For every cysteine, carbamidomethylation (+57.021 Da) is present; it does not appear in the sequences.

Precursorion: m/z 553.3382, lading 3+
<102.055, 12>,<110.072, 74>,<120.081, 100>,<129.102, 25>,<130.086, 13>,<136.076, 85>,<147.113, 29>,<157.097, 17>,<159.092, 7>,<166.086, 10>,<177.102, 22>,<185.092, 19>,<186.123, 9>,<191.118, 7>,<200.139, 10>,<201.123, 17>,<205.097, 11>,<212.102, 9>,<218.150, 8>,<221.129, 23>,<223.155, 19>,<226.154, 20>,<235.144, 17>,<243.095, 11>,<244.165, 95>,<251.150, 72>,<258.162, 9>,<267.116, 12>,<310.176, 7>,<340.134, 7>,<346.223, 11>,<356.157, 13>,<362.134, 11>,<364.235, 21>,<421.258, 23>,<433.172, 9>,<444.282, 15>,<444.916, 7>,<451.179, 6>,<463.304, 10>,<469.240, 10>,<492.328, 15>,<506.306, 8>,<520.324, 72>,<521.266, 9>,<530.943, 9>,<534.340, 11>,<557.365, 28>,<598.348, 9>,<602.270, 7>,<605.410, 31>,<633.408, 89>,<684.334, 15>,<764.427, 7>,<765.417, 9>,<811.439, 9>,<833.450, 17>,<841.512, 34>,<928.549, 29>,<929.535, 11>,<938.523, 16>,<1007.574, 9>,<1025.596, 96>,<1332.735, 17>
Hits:
1. HLLVGLPSGNILSLPK (confident)
Calculated mass: 1656.9927 Da
Share of listed intensity explained: 61%
Backbone bonds with an ion: 11 of 15
Organism: Danio rerio
Observed mass: 1656.993 Da
Residues the ladder does not order: H1-L2, G9-I11, S13-L14
Explained peaks:
imm(H) 110.072
y(1)-H2O 129.102
y(1)-NH3 130.086
y(1) 147.113
internal VG 157.097
internal PS 185.092
internal LS 201.123
a(2) 223.155
y(2)-H2O 226.154
y(2) 244.165
b(2) 251.150
b(3)-H2O 346.223
internal PSGN 356.157
b(3) 364.235
y(8)^2 421.258
y(4) 444.282
b(4) 463.304
internal PSGNI 469.240
a(5) 492.328
b(5) 520.324
y(5) 557.365
a(6) 605.410
b(6) 633.408
y(8) 841.512
y(9) 928.549
y(10) 1025.596

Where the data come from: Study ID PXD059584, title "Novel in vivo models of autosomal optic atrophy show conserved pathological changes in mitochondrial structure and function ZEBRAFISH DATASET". This one is from Danio rerio. Sample conditions: material: larval heads. Cleaved with trypsin. Mass spectrometer: Q Exactive. The software merged each recognised isotope cluster into one peak at charge 1.